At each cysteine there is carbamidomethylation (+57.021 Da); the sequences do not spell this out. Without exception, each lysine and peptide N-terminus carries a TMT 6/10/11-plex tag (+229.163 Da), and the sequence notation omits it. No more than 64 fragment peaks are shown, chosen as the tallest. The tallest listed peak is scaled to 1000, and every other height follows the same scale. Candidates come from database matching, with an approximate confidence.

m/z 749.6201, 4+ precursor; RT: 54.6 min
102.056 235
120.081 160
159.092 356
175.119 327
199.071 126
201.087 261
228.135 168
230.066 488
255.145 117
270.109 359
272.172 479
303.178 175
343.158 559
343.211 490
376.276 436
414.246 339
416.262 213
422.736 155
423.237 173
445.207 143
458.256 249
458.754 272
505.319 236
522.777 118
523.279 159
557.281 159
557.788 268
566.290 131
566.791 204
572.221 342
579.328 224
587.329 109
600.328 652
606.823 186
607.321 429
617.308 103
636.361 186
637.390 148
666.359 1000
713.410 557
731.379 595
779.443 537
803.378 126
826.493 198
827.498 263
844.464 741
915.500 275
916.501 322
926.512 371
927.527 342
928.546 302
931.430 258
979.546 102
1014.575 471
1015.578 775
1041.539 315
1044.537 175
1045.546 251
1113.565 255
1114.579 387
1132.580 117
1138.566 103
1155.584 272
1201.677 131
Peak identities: 376.276 -> y1 +K, 505.319 -> y2 +E, 636.361 -> y3 +M, 617.308 -> b4, 803.378 -> b6 +AD, 931.430 -> b7 +Q, 102.056 -> immonium E, 159.092 -> immonium W
Best hit: NTGDADQWCPLLETLTDAEMEK, probable
Elemental formula: C122[13C]8H205N29[15N]2O45S2 | Monoisotopic mass: 2994.4356 Da | Precursor mass error: +5.2 ppm | Bond coverage: 6 of 21 | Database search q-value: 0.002 | Source protein: SWI/SNF-related matrix-associated actin-dependent regulator of chromatin subfamily B member 1 (Smarcb1, A0ABK0KYM1) | Location: 365-386 | Taxon: Rattus norvegicus | Precursor neutral mass: 2994.451 Da
Probable second peptide in the scan: ELDSGLAESVSTLIWAAPR/3 at m/z 748.75, with 175.119 -> y1, 272.172 -> y2, 343.211 -> y3, 414.246 -> y4, 600.328 -> y5, 713.410 -> y6, 731.379 -> b5, 826.493 -> y7, 844.464 -> b6, 915.500 -> b7, 1014.575 -> y9, 1044.537 -> b8

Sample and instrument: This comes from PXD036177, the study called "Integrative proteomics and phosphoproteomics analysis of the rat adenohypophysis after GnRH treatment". Organism: Rattus norvegicus. The sample: material: adenohypophysis; multiplexed conditions: negative control and GnRH (gonadorelin) treated. Cleavage enzyme: trypsin. These are HCD spectra acquired on Q Exactive HF.